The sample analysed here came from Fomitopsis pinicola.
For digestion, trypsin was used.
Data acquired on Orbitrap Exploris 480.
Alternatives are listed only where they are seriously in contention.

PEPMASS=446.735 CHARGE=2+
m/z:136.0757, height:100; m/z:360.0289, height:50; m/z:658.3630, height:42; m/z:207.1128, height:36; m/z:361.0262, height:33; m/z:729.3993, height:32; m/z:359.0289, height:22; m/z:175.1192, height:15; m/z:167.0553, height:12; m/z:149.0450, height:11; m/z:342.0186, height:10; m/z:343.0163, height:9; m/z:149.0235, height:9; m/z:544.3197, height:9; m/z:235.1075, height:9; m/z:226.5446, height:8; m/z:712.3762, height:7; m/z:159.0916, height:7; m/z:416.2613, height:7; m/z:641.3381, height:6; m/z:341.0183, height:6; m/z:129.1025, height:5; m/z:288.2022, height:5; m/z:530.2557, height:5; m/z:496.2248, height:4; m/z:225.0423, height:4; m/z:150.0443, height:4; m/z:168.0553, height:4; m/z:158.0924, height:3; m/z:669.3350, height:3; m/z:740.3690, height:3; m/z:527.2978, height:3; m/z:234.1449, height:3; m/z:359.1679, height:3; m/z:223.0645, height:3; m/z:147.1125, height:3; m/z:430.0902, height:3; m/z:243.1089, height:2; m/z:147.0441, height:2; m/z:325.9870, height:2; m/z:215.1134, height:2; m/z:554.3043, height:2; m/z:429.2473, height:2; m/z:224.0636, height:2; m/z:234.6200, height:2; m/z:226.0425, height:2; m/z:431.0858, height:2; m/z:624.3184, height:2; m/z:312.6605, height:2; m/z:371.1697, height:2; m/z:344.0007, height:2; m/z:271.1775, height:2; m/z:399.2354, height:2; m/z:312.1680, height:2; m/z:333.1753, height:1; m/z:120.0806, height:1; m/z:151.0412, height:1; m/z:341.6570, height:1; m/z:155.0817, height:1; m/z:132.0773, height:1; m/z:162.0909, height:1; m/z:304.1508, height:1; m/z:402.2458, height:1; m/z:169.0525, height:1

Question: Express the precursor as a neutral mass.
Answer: 891.455 Da [(m/z − 1.00728) × 2].

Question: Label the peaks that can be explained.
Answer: 175.1192 -> y1, 288.2022 -> y2, 416.2613 -> y3, 544.3197 -> y4, 658.3630 -> y5, 729.3993 -> y6, 235.1075 -> b2, 158.0924 -> y1-NH3, 271.1775 -> y2-NH3, 399.2354 -> y3-NH3, 527.2978 -> y4-NH3, 641.3381 -> y5-NH3, 712.3762 -> y6-NH3, 207.1128 -> a2, 215.1134 -> int NQ-CO, 243.1089 -> int NQ, 371.1697 -> int NQQ, 136.0757 -> imm(Y)

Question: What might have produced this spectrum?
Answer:
1. YANQQLR, probability 0.99

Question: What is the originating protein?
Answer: UTP--glucose-1-phosphate uridylyltransferase (DAEQUDRAFT_746245, A0A165NMU1, Daedalea quercina), residues 181 to 187 (not unique: other genes encoding it, 2).

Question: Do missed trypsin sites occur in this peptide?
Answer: No site was missed.